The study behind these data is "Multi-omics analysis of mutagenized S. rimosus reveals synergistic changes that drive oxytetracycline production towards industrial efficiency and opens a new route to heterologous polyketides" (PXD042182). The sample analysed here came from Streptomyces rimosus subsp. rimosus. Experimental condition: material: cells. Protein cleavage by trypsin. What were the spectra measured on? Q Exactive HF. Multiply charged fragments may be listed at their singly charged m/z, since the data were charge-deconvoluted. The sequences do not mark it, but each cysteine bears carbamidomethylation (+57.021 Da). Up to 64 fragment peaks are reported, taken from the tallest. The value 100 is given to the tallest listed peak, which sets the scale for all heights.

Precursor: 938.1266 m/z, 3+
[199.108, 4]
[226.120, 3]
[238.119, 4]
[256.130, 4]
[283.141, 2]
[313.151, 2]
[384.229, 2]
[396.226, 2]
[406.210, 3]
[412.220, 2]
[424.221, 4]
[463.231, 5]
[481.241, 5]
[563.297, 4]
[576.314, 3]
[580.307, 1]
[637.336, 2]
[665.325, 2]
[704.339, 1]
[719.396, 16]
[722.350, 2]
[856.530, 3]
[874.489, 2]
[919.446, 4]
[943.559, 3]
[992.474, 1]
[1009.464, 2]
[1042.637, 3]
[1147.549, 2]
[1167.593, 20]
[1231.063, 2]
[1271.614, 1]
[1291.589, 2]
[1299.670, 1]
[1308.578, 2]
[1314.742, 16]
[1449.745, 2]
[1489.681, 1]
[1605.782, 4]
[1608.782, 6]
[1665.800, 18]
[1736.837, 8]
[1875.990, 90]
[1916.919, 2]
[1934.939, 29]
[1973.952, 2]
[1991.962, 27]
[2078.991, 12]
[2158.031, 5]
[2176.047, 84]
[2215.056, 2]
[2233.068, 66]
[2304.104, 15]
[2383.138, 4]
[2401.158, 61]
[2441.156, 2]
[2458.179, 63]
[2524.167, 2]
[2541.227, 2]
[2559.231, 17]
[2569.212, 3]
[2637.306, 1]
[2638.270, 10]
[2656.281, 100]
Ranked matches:
1. GVPTGPAGPSGPTAGPATGDVSFDRPSGFR (prob. 0.99)
Monoisotopic mass: 2811.3576 Da
Explained intensity: 79%
Bond coverage: 18 of 29
From protein: Peptidoglycan binding domain-containing protein (SRIMR7_13900, A0ABY3YZU9)
Protein positions: 245-274
Organism: Streptomyces rimosus
Stretches of unproven order: G1-V2, P16-D20, V21-D24, P26-F29
Fragment matches: 563.297 is y5 | 719.396 is y6 | 1167.593 is y10 | 1608.782 is y15 | 1665.800 is y16 | 1736.837 is y17 | 919.446 is y18^2 | 1934.939 is y19 | 1991.962 is y20 | 2078.991 is y21 | 2176.047 is y22 | 2233.068 is y23 | 2304.104 is y24 | 2401.158 is y25 | 2458.179 is y26 | 2559.231 is y27 | 2656.281 is y28 | 412.220 is b5 | 580.307 is b7 | 637.336 is b8 | 2638.270 is b29 | 1916.919 is y19-H2O | 1973.952 is y20-H2O | 2158.031 is y22-H2O | 2215.056 is y23-H2O | 2383.138 is y25-H2O | 2441.156 is y26-NH3 | 2541.227 is y27-H2O | 1271.614 is y27-NH3^2 | 199.108 is internal PT | 226.120 is internal GPA | 238.119 is internal PTG-H2O | 256.130 is internal PTG | 283.141 is internal GPAG | 313.151 is internal AGPS | 424.221 is internal PTGPA | 481.241 is internal PTGPAG